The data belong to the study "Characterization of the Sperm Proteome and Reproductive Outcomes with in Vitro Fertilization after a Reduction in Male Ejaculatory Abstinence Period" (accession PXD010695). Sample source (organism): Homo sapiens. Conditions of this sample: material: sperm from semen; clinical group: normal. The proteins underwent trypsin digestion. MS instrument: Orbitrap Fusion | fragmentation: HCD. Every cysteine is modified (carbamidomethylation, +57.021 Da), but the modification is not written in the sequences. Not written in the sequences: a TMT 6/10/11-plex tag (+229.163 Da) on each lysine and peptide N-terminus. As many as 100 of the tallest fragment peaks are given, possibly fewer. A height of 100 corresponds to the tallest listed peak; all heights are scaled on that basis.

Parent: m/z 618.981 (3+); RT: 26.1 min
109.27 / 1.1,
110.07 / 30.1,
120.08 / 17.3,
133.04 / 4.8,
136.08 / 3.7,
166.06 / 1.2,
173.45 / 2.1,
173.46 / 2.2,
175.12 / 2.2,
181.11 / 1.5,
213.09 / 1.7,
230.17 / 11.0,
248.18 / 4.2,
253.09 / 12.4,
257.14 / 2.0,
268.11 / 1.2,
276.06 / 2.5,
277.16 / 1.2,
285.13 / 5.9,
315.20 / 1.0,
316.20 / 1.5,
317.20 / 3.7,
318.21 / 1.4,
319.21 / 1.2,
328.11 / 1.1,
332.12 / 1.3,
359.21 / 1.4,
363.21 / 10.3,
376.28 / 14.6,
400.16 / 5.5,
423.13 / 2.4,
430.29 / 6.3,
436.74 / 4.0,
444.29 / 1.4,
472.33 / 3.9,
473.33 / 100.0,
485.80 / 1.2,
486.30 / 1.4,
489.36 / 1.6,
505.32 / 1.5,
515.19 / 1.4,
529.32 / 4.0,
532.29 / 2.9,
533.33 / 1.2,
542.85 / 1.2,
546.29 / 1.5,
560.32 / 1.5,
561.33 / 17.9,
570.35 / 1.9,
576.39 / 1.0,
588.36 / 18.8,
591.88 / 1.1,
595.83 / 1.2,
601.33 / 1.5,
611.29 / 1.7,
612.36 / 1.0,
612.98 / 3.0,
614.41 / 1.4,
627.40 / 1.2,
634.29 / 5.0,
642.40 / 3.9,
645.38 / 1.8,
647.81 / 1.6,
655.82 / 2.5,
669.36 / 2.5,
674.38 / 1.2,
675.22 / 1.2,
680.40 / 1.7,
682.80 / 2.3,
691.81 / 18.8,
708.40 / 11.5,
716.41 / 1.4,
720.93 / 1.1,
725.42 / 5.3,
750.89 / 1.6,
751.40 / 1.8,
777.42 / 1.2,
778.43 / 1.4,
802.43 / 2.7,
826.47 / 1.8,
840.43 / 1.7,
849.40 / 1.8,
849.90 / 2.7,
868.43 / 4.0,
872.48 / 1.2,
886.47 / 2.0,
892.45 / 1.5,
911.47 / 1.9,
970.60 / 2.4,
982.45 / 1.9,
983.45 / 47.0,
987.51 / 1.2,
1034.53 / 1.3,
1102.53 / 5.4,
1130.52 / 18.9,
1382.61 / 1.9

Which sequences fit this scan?
SLMFCDFHDPK
Probability: 99%

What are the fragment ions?
| m/z | ion |
|---|---|
| 110.07 | immonium H |
| 120.08 | immonium F |
| 133.04 | immonium C(cam) |
| 213.09 | DP internal |
| 230.17 | cleaved tag |
| 253.09 | HD internal |
| 257.14 | FH-CO internal |
| 276.06 | CD internal |
| 285.13 | FH internal |
| 317.20 | b1 |
| 363.21 | y4++ |
| 376.28 | y1 |
| 400.16 | DFH internal |
| 423.13 | FCD internal |
| 430.29 | b2 |
| 436.74 | y5++ |
| 473.33 | y2 |
| 515.19 | DFHD internal |
| 533.33 | a3 |
| 561.33 | b3 |
| 570.35 | y3-H2O |
| 588.36 | y3 |
| 612.98 | parent-H2O+++ |
| 634.29 | b8++ |
| 647.81 | y8++ |
| 680.40 | a4 |
| 682.80 | b9-H2O++ |
| 691.81 | b9++ |
| 708.40 | b4 |
| 725.42 | y4 |
| 840.43 | a5 |
| 868.43 | b5 |
| 872.48 | y5 |
| 983.45 | b6 |
| 987.51 | y6 |
| 1102.53 | a7 |
| 1130.52 | b7 |
| 1382.61 | b9 |